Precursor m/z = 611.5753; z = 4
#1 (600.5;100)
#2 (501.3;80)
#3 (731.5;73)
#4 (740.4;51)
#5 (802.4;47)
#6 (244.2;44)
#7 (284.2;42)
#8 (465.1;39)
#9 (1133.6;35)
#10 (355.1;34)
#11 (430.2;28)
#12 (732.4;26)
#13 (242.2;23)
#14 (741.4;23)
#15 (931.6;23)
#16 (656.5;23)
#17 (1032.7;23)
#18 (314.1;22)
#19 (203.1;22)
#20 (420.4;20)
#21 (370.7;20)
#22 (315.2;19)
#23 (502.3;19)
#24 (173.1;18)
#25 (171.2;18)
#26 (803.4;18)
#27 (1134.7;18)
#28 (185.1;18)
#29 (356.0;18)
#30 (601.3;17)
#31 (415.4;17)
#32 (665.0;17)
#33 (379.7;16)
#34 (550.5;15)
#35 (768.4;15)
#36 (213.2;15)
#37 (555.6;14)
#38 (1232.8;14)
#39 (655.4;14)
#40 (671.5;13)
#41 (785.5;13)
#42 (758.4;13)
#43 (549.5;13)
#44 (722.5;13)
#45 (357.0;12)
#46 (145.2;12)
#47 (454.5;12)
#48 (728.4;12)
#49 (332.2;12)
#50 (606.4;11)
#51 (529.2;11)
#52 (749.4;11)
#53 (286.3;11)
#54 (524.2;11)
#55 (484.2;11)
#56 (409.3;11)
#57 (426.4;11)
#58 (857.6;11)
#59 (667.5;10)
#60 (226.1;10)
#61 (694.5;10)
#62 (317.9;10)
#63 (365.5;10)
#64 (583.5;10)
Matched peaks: 145.2 is a(2), 173.1 is b(2), 244.2 is y(2), 286.3 is b(3), 430.2 is y(4), 501.3 is y(5), 502.3 is y(5) iso1, 529.2 is b(5), 600.5 is y(6) or b(6), 606.4 is b(13)^2+, 671.5 is b(7), 731.5 is y(7), 732.4 is y(7) iso1, 740.4 is b(8)-H2O, 741.4 is b(8)-H2O iso1, 758.4 is b(8) or y(15)^2+, 802.4 is y(8), 803.4 is y(8) iso1, 931.6 is y(9), 1032.7 is y(10), 1133.6 is y(11), 1134.7 is y(11) iso1, 1232.8 is y(12)
Top candidate: TALQDAASVAGLLVTTEAMVADAPK
How sure: 0.99
Chemical formula: C105H179N27O37S; Calculated monoisotopic mass: 2442.2676 Da; Precursor mass error: +1.8 ppm; Intensity explained: 51%; Precursor neutral mass: 2442.272 Da; Stretches of unproven order: T1-A2, Q4-D5, S8-L13, M19-V20, D22-A23, P24-K25

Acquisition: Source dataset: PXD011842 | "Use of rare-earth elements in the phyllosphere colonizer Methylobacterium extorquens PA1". The sample was obtained from Methylorubrum extorquens PA1. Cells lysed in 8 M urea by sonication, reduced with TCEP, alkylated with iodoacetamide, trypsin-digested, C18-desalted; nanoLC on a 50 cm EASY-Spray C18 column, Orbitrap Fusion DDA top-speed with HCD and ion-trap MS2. Sample details: strain: PA1; material: bacterial cells. The protease used was trypsin. Tandem mass spectra were obtained on Orbitrap Fusion by means of HCD fragmentation. Low-resolution MS/MS; allow 0.5 m/z on fragment masses.